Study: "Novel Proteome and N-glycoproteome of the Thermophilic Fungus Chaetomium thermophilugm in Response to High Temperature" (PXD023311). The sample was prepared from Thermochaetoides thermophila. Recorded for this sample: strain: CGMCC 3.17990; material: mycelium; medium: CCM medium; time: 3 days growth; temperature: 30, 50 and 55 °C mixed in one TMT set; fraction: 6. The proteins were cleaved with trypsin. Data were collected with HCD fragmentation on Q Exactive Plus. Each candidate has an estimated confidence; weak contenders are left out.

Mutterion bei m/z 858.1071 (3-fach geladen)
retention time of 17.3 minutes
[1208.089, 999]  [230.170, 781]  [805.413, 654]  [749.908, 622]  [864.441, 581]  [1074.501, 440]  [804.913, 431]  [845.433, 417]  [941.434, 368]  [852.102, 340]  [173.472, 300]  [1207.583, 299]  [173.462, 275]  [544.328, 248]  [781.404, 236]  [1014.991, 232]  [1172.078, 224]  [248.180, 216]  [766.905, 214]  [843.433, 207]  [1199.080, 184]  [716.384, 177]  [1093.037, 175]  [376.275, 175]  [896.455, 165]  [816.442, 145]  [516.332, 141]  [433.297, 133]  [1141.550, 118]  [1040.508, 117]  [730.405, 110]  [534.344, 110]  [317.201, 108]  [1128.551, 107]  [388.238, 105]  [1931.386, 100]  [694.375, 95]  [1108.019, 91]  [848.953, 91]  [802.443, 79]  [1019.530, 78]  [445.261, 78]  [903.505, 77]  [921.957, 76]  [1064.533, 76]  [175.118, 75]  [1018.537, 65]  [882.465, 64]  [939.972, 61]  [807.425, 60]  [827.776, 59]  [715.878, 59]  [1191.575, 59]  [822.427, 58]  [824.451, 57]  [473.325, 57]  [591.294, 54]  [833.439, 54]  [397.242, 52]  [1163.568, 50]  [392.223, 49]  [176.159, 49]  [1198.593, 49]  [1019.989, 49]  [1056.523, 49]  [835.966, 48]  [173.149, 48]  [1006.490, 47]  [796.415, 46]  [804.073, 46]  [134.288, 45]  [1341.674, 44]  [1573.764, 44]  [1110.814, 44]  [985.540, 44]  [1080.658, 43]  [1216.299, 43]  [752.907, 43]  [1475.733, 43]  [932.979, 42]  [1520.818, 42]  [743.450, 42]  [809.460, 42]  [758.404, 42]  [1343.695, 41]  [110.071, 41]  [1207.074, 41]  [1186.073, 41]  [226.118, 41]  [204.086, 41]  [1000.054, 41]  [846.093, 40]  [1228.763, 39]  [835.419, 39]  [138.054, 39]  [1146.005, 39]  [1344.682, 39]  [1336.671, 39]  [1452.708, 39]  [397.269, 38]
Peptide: (+229.16)-SAGVWDNDK(+229.16)TVC(+57.02)SC(+57.02)TGK(+229.16) (prob. 0.99)
Formula: C100[13C]12H181N26[15N]3O35S2; Calculated monoisotopic mass: 2571.3030 Da; Precursor mass error: -1.4 ppm; Matched intensity: 51%; Cleavages seen: 16 of 16; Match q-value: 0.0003; Order not shown by the fragments: none
Fragment ions:
y1	376.275
y2	433.297
y3	534.344
y4	694.375
y5	781.404
y6	941.434
y7	1040.508
y8	1141.550
y9(2+)	749.908
y10(2+)	807.425
y11(2+)	864.441
y12(2+)	921.957
y13(2+)	1014.991
y14(2+)	1064.533
y15(2+)	1093.037
y16(2+)	1128.551
b1	317.201
b2	388.238
b3	445.261
b4	544.328
b5	730.405
b6	845.433
b8	1074.501
b9(2+)	716.384
b10(2+)	766.905
b11(2+)	816.442
b12(2+)	896.455
b13(2+)	939.972
b14(2+)	1019.989
y3-18	516.332
y13-17(2+)	1006.490
precursor-18(3+)	852.102
whole tag	230.170